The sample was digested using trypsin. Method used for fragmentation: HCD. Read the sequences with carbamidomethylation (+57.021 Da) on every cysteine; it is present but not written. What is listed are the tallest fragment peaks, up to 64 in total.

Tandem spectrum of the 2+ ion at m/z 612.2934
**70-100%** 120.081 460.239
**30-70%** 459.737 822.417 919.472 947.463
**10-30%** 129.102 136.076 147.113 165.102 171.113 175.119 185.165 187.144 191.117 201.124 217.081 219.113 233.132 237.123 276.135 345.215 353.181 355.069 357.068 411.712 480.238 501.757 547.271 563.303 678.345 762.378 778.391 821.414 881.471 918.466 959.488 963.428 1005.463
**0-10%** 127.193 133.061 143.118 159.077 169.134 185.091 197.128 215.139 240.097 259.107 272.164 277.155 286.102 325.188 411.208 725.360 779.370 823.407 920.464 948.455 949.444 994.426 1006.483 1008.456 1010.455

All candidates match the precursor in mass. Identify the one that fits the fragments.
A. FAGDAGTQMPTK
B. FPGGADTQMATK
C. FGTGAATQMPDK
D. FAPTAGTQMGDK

A, FAGDAGTQMPTK.

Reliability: secure, 99%
Assignments: 120.08: immonium F; 345.22: y(3); 129.10: y(1)-H2O; 276.14: b(3); 353.18: y(6)^2+; 1005.46: y(10); 191.12: a(2); 219.11: b(2); 147.11: y(1); 762.38: y(7); 948.46: y(9)